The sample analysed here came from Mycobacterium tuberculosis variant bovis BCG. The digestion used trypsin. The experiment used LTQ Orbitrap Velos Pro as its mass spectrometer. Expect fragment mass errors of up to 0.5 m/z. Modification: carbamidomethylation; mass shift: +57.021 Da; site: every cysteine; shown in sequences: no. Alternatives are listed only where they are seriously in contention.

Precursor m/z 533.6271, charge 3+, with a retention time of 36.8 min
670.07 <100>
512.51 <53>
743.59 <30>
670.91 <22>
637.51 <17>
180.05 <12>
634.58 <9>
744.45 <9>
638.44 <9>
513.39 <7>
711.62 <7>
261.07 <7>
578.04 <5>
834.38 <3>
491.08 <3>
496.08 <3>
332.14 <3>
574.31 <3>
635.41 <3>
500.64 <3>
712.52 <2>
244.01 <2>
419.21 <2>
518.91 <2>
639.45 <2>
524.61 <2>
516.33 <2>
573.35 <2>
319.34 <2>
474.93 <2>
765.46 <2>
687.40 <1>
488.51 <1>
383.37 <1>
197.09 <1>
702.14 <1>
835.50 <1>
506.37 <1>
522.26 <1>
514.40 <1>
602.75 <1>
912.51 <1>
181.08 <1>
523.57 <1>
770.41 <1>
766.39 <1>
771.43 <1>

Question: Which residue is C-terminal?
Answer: Lysine, symbol K.

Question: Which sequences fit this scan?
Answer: LM[Oxidation]ALELFKPFVM[Oxidation]K
Certainty: confident
Runners-up: nothing close

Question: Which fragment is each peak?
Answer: b2 = 261.07, b3 = 332.14, y12+++ = 496.08, b5 = 574.31, y9++ = 578.04, y10++ = 634.58, y5 = 637.51, y5 13C = 638.44, y11++ = 670.07, y12++ = 743.59, b7 = 834.38, b7 13C = 835.50, y7 = 912.51

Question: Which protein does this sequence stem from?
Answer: DNA-directed RNA polymerase subunit beta' (rpoC, P9WGY7), residues 446 to 458.

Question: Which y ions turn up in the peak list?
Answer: y5, y7, y9, y10, y11 and y12.

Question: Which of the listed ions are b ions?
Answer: b2, b3, b5 and b7.

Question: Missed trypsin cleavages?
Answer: None present.